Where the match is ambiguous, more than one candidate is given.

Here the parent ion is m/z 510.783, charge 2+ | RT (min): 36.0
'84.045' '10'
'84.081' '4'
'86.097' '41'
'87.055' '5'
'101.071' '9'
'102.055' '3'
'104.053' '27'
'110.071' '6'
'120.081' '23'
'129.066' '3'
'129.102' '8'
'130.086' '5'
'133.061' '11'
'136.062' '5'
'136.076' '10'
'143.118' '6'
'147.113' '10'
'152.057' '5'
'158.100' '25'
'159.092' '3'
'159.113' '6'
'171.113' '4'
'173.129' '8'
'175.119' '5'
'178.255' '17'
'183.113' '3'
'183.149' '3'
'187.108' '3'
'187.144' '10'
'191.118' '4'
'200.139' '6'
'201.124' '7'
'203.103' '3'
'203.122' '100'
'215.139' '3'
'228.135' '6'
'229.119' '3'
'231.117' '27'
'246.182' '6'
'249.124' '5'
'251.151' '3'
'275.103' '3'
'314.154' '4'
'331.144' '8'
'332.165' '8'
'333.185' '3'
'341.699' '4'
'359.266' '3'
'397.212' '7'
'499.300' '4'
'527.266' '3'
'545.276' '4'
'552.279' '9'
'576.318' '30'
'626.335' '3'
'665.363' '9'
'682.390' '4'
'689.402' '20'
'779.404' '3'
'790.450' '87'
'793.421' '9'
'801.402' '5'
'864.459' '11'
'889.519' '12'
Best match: MVTLGC(cam)LVK
How sure: 99%
Monoisotopic mass: 1019.5508 Da
Share of listed intensity explained: 63%
Backbone bonds with an ion: 7 of 8
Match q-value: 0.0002
Precursor neutral mass: 1019.551 Da
Specificity: one end was not made by the enzyme
Residues whose order the peaks leave open: G5-C6
Fragment ions: 84.081 (imm(K-NH3)) | 86.097 (imm(L/I)) | 104.053 (imm(M)) | 129.102 (y1-H2O) | 130.086 (y1-NH3) | 143.118 (internal LG-CO) | 147.113 (y1) | 171.113 (internal LG) | 173.129 (internal VT-CO) | 183.113 (internal VT-H2O) | 187.144 (internal TL-CO) | 201.124 (internal VT) | 203.122 (a2) | 215.139 (internal TL) | 231.117 (b2) | 246.182 (y2) | 314.154 (b3-H2O) | 331.144 (internal LGC(cam)) | 332.165 (b3) | 359.266 (y3) | 576.318 (y5) | 689.402 (y6) | 790.450 (y7) | 889.519 (y8)

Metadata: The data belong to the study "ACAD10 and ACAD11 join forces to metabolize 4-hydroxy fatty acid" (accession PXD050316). This one is from Homo sapiens. Protein cleavage by trypsin. Which instrument and fragmentation? Orbitrap Fusion Lumos and HCD.